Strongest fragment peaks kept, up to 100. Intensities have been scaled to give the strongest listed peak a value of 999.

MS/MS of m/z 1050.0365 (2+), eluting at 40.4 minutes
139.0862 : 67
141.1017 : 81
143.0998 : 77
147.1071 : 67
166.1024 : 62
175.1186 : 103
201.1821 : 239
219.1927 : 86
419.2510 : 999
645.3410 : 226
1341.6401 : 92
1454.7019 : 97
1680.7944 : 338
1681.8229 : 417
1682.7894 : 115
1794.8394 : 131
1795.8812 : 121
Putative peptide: [+304.2054]-NPEISHMLNNPELMR (high)
Modified residues: an iTRAQ 8-plex tag on the N-terminus | Cleavages seen: 4 of 14 | Residues the ladder does not order: P2-E3, S5-M14
Assignments: [(175.1186, "y(1)+"), (419.2510, "b(1)+"), (645.3410, "b(3)+"), (1341.6401, "y(11)+"), (1454.7019, "y(12)+"), (1680.7944, "y(14)+")]

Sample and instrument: The peptides result from digestion with trypsin. The data come from Q Exactive.